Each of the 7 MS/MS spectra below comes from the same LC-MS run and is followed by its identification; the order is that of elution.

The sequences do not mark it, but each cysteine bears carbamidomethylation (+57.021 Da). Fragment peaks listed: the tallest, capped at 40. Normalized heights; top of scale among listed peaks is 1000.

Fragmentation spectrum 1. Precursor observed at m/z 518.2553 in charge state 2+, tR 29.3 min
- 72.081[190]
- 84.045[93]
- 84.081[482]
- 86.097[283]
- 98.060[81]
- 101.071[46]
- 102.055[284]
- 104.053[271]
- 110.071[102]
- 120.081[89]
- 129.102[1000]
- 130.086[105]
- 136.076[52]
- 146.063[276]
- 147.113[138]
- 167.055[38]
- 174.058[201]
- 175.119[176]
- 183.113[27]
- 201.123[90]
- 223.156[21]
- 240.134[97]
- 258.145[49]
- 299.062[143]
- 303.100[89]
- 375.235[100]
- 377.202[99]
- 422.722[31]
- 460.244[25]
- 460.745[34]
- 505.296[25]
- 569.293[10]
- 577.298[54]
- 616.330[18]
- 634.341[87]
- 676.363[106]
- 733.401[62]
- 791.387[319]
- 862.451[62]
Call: (ac)-MEVEKTEK (very strong)
Modifications: acetylation on the N-terminus; Formula: C43H74N10O17S; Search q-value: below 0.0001; Observed mass: 1034.496 Da
What each peak is: y1 (147.113) | y3 (377.202) | y4 (505.296) | y5 (634.341) | y6 (733.401) | y7 (862.451) | b1 (174.058) | b2 (303.100) | y1-H2O (129.102) | y1-NH3 (130.086) | y2-H2O (258.145) | y5-H2O (616.330) | y7-H2O^2+ (422.722) | a1 (146.063) | V immonium (72.081) | E-H2O immonium (84.045) | K-NH3 immonium (84.081) | E immonium (102.055) | M immonium (104.053)

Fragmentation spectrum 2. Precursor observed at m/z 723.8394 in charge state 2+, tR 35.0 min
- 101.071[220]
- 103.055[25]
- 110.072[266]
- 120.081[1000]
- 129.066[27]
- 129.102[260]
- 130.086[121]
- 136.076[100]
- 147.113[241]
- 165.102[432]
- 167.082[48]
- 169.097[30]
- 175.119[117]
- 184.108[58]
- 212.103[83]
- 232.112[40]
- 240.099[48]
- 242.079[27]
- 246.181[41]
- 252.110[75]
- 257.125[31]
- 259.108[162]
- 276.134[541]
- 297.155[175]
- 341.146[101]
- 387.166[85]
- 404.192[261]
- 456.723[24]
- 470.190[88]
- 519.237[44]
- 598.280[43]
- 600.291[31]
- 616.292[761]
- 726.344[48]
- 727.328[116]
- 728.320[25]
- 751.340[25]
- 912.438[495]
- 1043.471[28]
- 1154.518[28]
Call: FQQMPAQPNEEK (very strong)
Modifications: none; Formula: C62H95N17O21S; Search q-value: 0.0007; Observed mass: 1445.664 Da
What each peak is: y1 (147.113) | y4 (519.237) | y5 (616.292) | y8 (912.438) | y8^2+ (456.723) | y9 (1043.471) | b2 (276.134) | b3 (404.192) | y1-H2O (129.102) | y1-NH3 (130.086) | y5-H2O (598.280) | y6-H2O (726.344) | y6-NH3 (727.328) | y10-NH3 (1154.518) | b2-NH3 (259.108) | b3-NH3 (387.166) | internal PA (169.097) | internal PN-CO (184.108) | internal PN (212.103) | internal QQ (257.125) | internal PAQ (297.155) | internal PNE (341.146) | internal PNEE (470.190) | Q immonium (101.071) | F immonium (120.081)

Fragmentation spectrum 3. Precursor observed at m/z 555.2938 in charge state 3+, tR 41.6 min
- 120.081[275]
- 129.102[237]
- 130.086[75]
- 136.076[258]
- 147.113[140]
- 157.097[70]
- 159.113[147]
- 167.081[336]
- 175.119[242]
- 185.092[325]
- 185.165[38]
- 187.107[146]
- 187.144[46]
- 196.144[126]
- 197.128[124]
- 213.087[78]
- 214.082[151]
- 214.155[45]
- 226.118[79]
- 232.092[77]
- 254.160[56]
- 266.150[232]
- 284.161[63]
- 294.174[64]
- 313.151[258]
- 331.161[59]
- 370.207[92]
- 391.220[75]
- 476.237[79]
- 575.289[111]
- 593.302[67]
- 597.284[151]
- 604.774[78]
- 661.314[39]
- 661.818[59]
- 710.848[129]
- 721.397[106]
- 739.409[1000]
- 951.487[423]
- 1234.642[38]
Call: VSGSVPSVPDPGHTTVK (strong)
Modifications: none; Formula: C72H118N20O25; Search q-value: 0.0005; Observed mass: 1662.860 Da
What each peak is: y1 (147.113) | y7 (739.409) | y7^2+ (370.207) | y9 (951.487) | y12 (1234.642) | b2 (187.107) | b4 (331.161) | y1-H2O (129.102) | y1-NH3 (130.086) | y7-H2O (721.397) | b3-H2O (226.118) | b4-H2O (313.151) | a2 (159.113) | internal PS-CO (157.097) | internal PS-H2O (167.081) | internal PS (185.092) | internal VP (197.128) | internal PD (213.087) | internal SGS-H2O (214.082) | internal SGS (232.092) | internal SVP-H2O (266.150) | internal SVP (284.161) | internal PGHTTV (593.302)

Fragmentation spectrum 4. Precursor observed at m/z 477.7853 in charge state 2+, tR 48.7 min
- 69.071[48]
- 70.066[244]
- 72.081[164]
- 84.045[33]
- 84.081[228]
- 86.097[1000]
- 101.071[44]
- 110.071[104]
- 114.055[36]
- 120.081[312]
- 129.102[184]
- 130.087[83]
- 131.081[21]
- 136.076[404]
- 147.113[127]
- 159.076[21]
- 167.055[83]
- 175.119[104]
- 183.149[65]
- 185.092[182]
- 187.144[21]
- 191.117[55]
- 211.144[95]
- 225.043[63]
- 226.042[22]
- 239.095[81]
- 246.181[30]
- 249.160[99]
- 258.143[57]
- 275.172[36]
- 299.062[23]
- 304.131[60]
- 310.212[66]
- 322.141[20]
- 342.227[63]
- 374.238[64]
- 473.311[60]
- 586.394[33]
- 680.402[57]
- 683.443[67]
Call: (ac)-AASPLVVQK (very strong)
Modifications: acetylation on the N-terminus; Formula: C43H75N11O13; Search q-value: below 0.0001; Observed mass: 953.556 Da
What each peak is: y1 (147.113) | y2 (275.172) | y3 (374.238) | y4 (473.311) | y5 (586.394) | y6 (683.443) | y6^2+ (342.227) | b1 (114.055) | b2 (185.092) | b7 (680.402) | y1-H2O (129.102) | y1-NH3 (130.087) | y2-NH3 (258.143) | internal AS-CO (131.081) | internal AS (159.076) | internal PL-CO (183.149) | internal PL (211.144) | internal PLV (310.212) | P immonium (70.066) | V immonium (72.081) | Q-NH3 immonium (84.045) | K-NH3 immonium (84.081) | L/I immonium (86.097) | Q immonium (101.071)

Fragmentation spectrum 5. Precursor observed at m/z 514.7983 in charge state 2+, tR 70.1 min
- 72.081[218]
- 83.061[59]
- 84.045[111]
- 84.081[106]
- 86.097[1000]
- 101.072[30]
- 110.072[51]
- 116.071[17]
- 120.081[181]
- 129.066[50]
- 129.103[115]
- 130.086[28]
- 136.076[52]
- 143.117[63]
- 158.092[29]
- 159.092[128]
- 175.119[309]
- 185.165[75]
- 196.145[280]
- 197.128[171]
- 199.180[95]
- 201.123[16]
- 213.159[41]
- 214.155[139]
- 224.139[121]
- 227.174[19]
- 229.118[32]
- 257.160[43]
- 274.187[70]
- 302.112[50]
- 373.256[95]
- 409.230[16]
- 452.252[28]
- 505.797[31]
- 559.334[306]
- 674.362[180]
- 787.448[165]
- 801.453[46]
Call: QLLDWVVR (very strong)
Modifications: none; Formula: C48H77N13O12; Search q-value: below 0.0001; Observed mass: 1027.582 Da
What each peak is: y1 (175.119) | y2 (274.187) | y3 (373.256) | y4 (559.334) | y5 (674.362) | y6 (787.448) | y1-NH3 (158.092) | y2-NH3 (257.160) | b2-H2O (224.139) | b4-H2O (452.252) | a1 (101.072) | a2 (214.155) | precursor-H2O^2+ (505.797) | internal LL-CO (199.180) | internal LD-CO (201.123) | internal LL (227.174) | internal LD (229.118) | internal DW (302.112) | V immonium (72.081) | Q-NH3 immonium (84.045) | L/I immonium (86.097) | W immonium (159.092)

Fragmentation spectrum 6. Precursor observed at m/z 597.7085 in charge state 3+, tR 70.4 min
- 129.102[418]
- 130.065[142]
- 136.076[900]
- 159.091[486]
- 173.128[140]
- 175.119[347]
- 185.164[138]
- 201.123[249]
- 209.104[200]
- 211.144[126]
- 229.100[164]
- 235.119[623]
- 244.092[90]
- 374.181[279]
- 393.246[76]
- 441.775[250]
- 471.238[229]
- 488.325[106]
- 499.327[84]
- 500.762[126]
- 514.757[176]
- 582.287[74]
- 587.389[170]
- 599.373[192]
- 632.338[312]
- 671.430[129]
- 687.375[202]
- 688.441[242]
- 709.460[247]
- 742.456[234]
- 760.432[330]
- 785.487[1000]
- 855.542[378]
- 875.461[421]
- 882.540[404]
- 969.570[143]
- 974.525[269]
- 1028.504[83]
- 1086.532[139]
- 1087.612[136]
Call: VTGKLPLISPPTVTVLR (very strong)
Modifications: none; Formula: C83H147N21O22; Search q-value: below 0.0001; Observed mass: 1790.104 Da
What each peak is: y1 (175.119) | y4 (488.325) | y5 (587.389) | y6 (688.441) | y7 (785.487) | y7^2+ (393.246) | y8 (882.540) | y8^2+ (441.775) | y9 (969.570) | b2 (201.123) | b5 (499.327) | b7 (709.460) | a2 (173.128)

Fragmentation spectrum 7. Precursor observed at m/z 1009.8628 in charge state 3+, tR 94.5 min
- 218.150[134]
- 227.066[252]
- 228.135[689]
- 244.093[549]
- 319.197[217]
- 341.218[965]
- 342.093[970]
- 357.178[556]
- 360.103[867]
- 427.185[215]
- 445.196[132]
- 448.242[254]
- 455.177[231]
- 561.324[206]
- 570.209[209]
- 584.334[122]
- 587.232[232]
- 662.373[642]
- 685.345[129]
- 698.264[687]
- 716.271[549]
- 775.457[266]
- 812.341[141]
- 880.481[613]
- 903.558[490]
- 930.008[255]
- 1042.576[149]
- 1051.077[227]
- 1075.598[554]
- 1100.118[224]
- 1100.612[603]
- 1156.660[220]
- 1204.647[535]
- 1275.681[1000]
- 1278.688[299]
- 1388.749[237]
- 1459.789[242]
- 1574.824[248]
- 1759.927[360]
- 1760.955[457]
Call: EDDLNEIVQLVGKDALAEGDKITLETAK (very strong)
Modifications: none; Formula: C130H219N33O49; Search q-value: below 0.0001; Observed mass: 3026.567 Da
What each peak is: y2 (218.150) | y3 (319.197) | y4 (448.242) | y5 (561.324) | y6 (662.373) | y7 (775.457) | y8 (903.558) | y10 (1075.598) | y11 (1204.647) | y12 (1275.681) | y13 (1388.749) | y14 (1459.789) | y15 (1574.824) | y17 (1759.927) | y17^2+ (880.481) | y18^2+ (930.008) | y21^2+ (1100.118) | y22^2+ (1156.660) | b3 (360.103) | b5 (587.232) | b6 (716.271) | b2-H2O (227.066) | b3-H2O (342.093) | b4-H2O (455.177) | b5-NH3 (570.209) | b6-H2O (698.264) | b7-NH3 (812.341) | internal LN (228.135) | internal NE (244.093) | internal IVQ (341.218) | internal LNE (357.178)

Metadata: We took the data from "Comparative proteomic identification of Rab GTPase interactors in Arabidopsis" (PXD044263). The sample material stems from Arabidopsis thaliana. Conditions of this sample: strain: Col-0; material: roots; treatment: naphthyl acetic acid; dose: 5 µM; time: 3 days after treatment (17 days growth); medium: 0.3x Murashige and Skoog, 1% sucrose, liquid; extract: anti-GFP co-immunoprecipitation of crosslinked microsomes. Proteins were digested with trypsin. The instrument used was Q Exactive.